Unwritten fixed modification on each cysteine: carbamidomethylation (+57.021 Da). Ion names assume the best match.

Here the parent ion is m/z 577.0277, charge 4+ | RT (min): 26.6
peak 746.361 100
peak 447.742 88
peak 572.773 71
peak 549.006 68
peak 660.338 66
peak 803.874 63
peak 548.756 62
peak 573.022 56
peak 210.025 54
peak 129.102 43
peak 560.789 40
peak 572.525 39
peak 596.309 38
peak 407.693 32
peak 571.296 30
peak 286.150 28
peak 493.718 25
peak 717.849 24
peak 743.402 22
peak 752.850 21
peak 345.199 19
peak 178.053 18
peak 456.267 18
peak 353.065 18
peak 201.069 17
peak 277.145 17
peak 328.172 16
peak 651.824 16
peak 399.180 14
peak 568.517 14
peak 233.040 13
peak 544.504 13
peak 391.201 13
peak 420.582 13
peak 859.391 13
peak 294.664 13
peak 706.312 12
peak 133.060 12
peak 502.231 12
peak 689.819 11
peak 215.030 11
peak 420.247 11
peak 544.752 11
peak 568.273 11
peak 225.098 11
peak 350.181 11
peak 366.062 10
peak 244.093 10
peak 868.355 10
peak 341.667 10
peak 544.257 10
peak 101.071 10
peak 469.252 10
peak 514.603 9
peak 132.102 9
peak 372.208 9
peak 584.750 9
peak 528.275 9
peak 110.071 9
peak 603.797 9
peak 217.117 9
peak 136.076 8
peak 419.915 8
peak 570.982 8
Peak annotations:
| m/z | ion |
|---|---|
| 132.102 | y1 +L |
| 447.742 | y7 2+ |
| 560.789 | y9 2+ +PE |
| 596.309 | y10 2+ +A |
| 660.338 | y11 2+ +Q |
| 717.849 | y12 2+ +D |
| 746.361 | y13 2+ +G |
| 803.874 | y14 2+ +D |
| 328.172 | b3 +RNG |
| 456.267 | b4 +K |
| 571.296 | b5 +D |
| 286.150 | b5 2+ |
| 350.181 | b6 2+ +Q |
| 407.693 | b7 2+ +D |
| 493.718 | b9 2+ +GD |
| 706.312 | b13 2+ |
| 651.824 | y11-NH3 2+ |
| 859.391 | y15-NH3 2+ |
| 277.145 | b5-H2O 2+ |
| 341.667 | b6-NH3 2+ |
| 399.180 | b7-NH3 2+ |
| 584.750 | b11-NH3 2+ |
| 572.525 | prec-H2O 4+ |
| 572.773 | prec-NH3 4+ |
| 244.093 | DQ internal |
| 101.071 | imm(Q) |
| 136.076 | imm(Y) |
| 573.022 | prec-NH3 4+ isotope |
Call: RNGKDQDGDQAPEYRGRTEL
Posterior probability: 0.99
Close rivals: none
Mods: none; Chemical formula: C93H149N33O36; Theoretical neutral mass: 2304.0843 Da; Error: -1.1 ppm; Explained intensity: 58%; Cleavages seen: 11 of 19; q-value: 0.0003; Taxon: Homo sapiens; Measured neutral mass: 2304.082 Da

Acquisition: Sample: Homo sapiens. Sample details: material: prefrontal cortex, sarkosyl-insoluble filament extract; clinical group: FTLD-TDP type C; extract: sarkosyl-insoluble, chymotrypsin digest; fraction: 1. Proteolysis: chymotrypsin. Acquired on Q Exactive Plus with HCD.